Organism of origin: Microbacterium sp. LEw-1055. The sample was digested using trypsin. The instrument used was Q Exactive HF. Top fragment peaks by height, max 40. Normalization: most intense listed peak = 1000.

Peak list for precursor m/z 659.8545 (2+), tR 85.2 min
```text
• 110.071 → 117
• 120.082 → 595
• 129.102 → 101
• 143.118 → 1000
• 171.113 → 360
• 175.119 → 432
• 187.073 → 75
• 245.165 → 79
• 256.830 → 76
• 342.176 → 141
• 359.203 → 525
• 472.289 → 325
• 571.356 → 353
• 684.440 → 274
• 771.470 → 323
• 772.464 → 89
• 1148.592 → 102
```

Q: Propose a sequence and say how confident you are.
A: AVDDFSLVIPSR
Estimated confidence: 0.85
Alternatives: AVDDFSLVLPSR (0.10)
These differ only by I and L, which have the same mass.

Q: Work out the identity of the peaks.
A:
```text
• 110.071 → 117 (?)
• 120.082 → 595 (imm F)
• 129.102 → 101 (?)
• 143.118 → 1000 (a2+)
• 171.113 → 360 (b2+)
• 175.119 → 432 (y1+)
• 187.073 → 75 (?)
• 245.165 → 79 (?)
• 256.830 → 76 (?)
• 342.176 → 141 (y3-NH3+)
• 359.203 → 525 (y3+)
• 472.289 → 325 (y4+)
• 571.356 → 353 (y5+)
• 684.440 → 274 (y6+)
• 771.470 → 323 (y7+)
• 772.464 → 89 (?)
• 1148.592 → 102 (y10+)
```

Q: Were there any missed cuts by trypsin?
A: Missed cleavages: none.

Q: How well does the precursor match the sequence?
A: That is an error of +1.2 ppm, since the calculated m/z is 659.8537.

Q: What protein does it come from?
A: ABC-type quaternary amine transporter (RSA3_11860, A0A147F6L1, Microbacterium testaceum), residues 17 to 28; it is shared, with other genes numbering 4.

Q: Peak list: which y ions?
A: y1, y3, y4, y5, y6, y7 and y10.